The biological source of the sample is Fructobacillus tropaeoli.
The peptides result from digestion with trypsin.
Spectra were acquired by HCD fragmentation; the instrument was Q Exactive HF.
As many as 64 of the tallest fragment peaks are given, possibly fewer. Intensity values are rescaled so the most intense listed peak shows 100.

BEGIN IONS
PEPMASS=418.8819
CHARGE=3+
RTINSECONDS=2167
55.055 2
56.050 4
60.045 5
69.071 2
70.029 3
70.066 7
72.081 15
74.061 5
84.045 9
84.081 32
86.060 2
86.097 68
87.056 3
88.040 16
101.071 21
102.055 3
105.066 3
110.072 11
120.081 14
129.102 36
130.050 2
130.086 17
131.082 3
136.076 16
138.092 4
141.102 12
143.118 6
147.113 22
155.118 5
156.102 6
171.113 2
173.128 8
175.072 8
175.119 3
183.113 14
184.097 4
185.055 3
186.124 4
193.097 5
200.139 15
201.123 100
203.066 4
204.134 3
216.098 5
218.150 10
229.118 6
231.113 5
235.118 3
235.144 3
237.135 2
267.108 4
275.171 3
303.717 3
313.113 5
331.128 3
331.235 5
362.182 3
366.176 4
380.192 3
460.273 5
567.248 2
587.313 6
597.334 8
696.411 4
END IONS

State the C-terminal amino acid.
K (lysine).

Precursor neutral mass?
1253.624 Da, from (m/z − 1.00728) × 3.

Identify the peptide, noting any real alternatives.
DLDSQVHEIAK
Estimated probability: 99%
Other possibilities: nothing close

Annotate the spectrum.
147.113 -> y1 | 74.061 -> y1++ | 218.150 -> y2 | 331.235 -> y3 | 460.273 -> y4 | 597.334 -> y5 | 696.411 -> y6 | 229.118 -> b2 | 129.102 -> y1-H2O | 130.086 -> y1-NH3 | 200.139 -> y2-H2O | 88.040 -> a1 | 201.123 -> a2 | 175.072 -> internal DS-CO | 185.055 -> internal DS-H2O | 203.066 -> internal DS | 216.098 -> internal SQ | 237.135 -> internal VH | 267.108 -> internal HE | 313.113 -> internal DSQ-H2O | 331.128 -> internal DSQ | 362.182 -> internal HEI-H2O | 366.176 -> internal VHE | 380.192 -> internal HEI | 60.045 -> Imm-S | 72.081 -> Imm-V | 84.045 -> Imm-E-H2O | 84.081 -> Imm-K-NH3 | 86.097 -> Imm-L/I | 101.071 -> Imm-Q | 102.055 -> Imm-E | 110.072 -> Imm-H